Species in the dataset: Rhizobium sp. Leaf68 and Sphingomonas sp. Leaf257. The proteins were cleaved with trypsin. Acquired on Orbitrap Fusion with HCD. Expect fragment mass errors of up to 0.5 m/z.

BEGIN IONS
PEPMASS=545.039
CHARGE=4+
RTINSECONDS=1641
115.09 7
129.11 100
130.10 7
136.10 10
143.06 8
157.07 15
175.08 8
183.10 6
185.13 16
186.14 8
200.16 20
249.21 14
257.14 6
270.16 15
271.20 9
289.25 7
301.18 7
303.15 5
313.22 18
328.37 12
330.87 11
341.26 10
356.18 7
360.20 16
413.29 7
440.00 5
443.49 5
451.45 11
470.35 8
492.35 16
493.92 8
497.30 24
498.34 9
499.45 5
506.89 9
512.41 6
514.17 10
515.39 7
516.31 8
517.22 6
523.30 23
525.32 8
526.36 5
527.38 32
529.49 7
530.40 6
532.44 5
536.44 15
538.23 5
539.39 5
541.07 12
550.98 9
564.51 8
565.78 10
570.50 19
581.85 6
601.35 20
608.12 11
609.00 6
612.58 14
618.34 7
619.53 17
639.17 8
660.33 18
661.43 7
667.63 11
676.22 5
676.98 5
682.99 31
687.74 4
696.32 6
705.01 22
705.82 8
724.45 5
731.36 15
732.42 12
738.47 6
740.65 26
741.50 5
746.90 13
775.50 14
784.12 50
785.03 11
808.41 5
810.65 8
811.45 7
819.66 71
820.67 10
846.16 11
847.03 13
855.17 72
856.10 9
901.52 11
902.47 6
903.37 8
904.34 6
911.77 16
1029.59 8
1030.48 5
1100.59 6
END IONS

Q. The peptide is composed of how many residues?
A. Length: 22 residues.

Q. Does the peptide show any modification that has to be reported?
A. Negative.

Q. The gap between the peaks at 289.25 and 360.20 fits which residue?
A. The match is alanine (A): gap 70.95, residue mass 71.04.

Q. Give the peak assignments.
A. b3^2 129.11, y17^2 855.17, y16^2 819.66, y15^2 784.12, y14^2 740.65, y4 497.30, b6-NH3 or y15^3 523.30, y13^2 705.01, b2 200.16, y5 660.33, y11^2 619.53, y18^2 911.77, y3 360.20, y6 731.36, y4^2 249.21, y8 901.52, y5^2 330.87, imm Y 136.10, b13-H2O^2 565.78, y10^2 550.98, y4 iso1 498.34, y1 175.08, y9 1029.59, y2 289.25, b4 356.18, y5 iso1 661.43, b3 257.14, a6 512.41, y10 1100.59, b2-NH3 183.10, b12^2 539.39, y9 iso1 1030.48

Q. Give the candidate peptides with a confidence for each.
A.
1. AKGVIAASAGNHAQGLAYHANR | 0.99

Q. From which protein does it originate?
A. Threonine ammonia-lyase (HKX05_07810, A0A7Y7QSK1, Sphingomonas sanguinis), residues 84 to 105; it is shared, with other genes numbering 2.

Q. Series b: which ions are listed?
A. b2, b3, b4 and b12.